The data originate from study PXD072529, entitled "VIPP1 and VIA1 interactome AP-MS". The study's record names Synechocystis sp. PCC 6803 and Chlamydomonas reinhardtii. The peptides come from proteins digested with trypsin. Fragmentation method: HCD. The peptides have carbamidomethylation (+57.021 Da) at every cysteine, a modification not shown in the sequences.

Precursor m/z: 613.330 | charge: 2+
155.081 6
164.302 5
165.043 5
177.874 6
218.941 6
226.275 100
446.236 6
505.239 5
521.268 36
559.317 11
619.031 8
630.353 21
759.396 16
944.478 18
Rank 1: LAPGQEALEAAR
Assignment confidence: high
PTMs: none | Elemental formula: C52H88N16O18 | Theoretical neutral mass: 1224.6463 Da | Cleavages seen: 6 of 11 | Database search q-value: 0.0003 | Source protein: Dolichyl-diphosphooligosaccharide--protein glycosyltransferase subunit 1 (CHLRE_12g523300v5, A0A2K3D477) | Precursor neutral mass: 1224.645 Da
Peak labels:
155.081 6 internal PG
164.302 5 ?
165.043 5 ?
177.874 6 ?
218.941 6 ?
226.275 100 ?
446.236 6 y4
505.239 5 ?
521.268 36 y10^2
559.317 11 y5
619.031 8 ?
630.353 21 y6
759.396 16 y7
944.478 18 y9